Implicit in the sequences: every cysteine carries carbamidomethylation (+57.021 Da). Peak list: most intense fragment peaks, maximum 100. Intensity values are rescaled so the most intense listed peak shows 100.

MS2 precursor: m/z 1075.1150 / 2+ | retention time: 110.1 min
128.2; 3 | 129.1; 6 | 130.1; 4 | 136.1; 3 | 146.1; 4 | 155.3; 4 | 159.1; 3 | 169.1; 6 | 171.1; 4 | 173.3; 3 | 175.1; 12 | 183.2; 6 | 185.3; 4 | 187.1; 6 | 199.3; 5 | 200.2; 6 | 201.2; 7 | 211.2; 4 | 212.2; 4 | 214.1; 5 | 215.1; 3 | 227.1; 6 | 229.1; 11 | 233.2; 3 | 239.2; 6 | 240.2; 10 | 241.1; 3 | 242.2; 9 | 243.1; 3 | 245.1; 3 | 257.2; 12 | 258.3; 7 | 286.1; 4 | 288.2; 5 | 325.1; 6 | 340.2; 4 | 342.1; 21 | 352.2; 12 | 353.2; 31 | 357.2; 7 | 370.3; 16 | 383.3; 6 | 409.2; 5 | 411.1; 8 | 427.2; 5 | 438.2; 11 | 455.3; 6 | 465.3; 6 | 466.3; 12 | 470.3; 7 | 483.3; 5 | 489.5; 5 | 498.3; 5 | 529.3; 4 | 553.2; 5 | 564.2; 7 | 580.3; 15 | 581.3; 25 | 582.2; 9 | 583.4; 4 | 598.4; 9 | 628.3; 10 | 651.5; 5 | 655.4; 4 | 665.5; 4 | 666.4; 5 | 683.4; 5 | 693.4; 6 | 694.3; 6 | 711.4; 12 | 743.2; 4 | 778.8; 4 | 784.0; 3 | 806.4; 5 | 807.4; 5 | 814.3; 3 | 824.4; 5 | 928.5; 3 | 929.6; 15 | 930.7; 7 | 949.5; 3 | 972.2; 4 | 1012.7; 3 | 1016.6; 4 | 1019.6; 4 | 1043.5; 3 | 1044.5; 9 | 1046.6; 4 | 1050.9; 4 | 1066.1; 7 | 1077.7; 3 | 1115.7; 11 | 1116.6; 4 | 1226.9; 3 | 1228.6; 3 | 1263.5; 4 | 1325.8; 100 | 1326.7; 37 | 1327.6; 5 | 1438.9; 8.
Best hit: QQLLDLLPIADATEVAGLLR
Match probability: 0.99
Chemical formula: C96H165N25O30
Calculated mass: 2148.2154 Da
Mass error: +0.0 ppm
Intensity explained: 60%
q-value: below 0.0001
Source protein: Type III restriction enzyme (MSMEI_1204, I7F7X4)
Measured neutral mass: 2148.215 Da
Order taken from the database: P8-I9, A12-E14, V15-L18
Matched peaks: 1325.8 = y13; 1326.7 = y13 isotope; 353.2 = b3-NH3; 581.3 = b5-NH3; 342.1 = a3; 370.3 = b3; 580.3 = b5-H2O; 929.6 = y9; 711.4 = b6; 175.1 = y1; 466.3 = b4-NH3; 352.2 = b3-H2O; 257.2 = b2; 1115.7 = y11; 229.1 = a2; 240.2 = b2-NH3; 628.3 = y6; 582.2 = b5-NH3 isotope; 598.4 = b5; 1044.5 = y10; 1438.9 = y14; 930.7 = y9 isotope; 693.4 = b6-H2O; 465.3 = b4-H2O; 239.2 = b2-H2O; 455.3 = a4; 483.3 = b4; 288.2 = y2; 806.4 = b7-H2O; 683.4 = a6; 824.4 = b7; 1016.6 = b9-H2O; 1116.6 = y11 isotope; 1077.7 = a10

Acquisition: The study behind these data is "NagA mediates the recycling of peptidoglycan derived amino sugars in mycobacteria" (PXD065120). Sample source (organism): Mycolicibacterium smegmatis. The proteins had been digested by trypsin. MS instrument: Orbitrap Fusion. Low-resolution MS/MS; allow 0.5 m/z on fragment masses.